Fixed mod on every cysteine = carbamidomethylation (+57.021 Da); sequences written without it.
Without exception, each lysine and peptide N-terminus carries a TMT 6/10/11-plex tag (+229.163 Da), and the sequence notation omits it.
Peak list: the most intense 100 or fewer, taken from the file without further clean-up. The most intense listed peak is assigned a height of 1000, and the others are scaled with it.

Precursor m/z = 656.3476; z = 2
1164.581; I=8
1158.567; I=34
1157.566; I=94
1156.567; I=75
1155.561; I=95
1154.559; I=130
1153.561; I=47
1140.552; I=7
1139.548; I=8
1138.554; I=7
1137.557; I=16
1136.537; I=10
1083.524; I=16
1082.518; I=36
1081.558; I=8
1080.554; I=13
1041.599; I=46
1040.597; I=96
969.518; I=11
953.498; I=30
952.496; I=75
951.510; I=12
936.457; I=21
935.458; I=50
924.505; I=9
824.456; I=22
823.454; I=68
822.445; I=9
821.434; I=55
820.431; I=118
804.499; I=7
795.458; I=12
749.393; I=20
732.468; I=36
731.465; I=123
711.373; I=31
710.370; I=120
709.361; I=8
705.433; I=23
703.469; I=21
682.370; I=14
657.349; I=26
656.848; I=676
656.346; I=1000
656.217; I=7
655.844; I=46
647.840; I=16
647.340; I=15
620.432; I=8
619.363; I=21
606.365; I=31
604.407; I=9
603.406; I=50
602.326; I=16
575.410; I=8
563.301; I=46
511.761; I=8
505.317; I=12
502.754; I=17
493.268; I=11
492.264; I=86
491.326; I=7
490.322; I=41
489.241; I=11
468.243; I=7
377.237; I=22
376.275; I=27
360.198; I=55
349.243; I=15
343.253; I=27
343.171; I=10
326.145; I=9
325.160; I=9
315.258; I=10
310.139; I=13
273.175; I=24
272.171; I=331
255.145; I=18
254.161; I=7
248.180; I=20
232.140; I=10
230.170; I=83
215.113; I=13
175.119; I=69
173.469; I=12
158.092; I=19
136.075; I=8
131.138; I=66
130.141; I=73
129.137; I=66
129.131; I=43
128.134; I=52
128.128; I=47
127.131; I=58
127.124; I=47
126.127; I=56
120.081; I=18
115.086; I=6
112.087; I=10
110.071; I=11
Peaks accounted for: {"112.087": "imm(R-NH3)", "120.081": "imm(F)", "126.127": "reporter", "127.124": "reporter", "127.131": "reporter", "128.128": "reporter", "128.134": "reporter", "129.131": "reporter", "129.137": "reporter", "130.141": "reporter", "131.138": "reporter", "158.092": "y1-NH3", "175.119": "y1", "215.113": "y2-NH3", "230.170": "whole tag", "232.140": "y2", "343.171": "y3-NH3", "349.243": "a1", "360.198": "y3", "377.237": "b1", "489.241": "y4", "492.264": "b2", "493.268": "b2 iso1", "563.301": "b3", "602.326": "y5", "647.340": "p-H2O++", "647.840": "p-NH3++", "656.346": "p++", "656.848": "p++ iso1", "657.349": "p++ iso2", "682.370": "a4", "710.370": "b4", "711.373": "b4 iso1", "749.393": "y6", "795.458": "a5", "820.431": "y7", "821.434": "y7 iso1", "823.454": "b5", "824.456": "b5 iso1", "924.505": "a6", "935.458": "y8", "936.457": "y8 iso1", "952.496": "b6", "953.498": "b6 iso1", "1080.554": "b7", "1081.558": "b7 iso1"}
Likeliest peptide: FDAFIEQGR
Certainty: 99%
Modifications: only the fixed ones; Chemical formula: C57[13C]4H91N14[15N]O17; Monoisotopic mass: 1310.6822 Da; Precursor mass error: -1.2 ppm; Explained intensity: 66%; Bonds covered: 8 of 8; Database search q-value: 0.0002; Protein match: Kinetochore protein SPC25 (CTHT_0002500, G0RZC7); Location: 47-55; Protein's organism: Chaetomium thermophilum

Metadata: The sample comes from Thermochaetoides thermophila. Digested with trypsin. Spectra were acquired by HCD fragmentation; the instrument was Q Exactive Plus.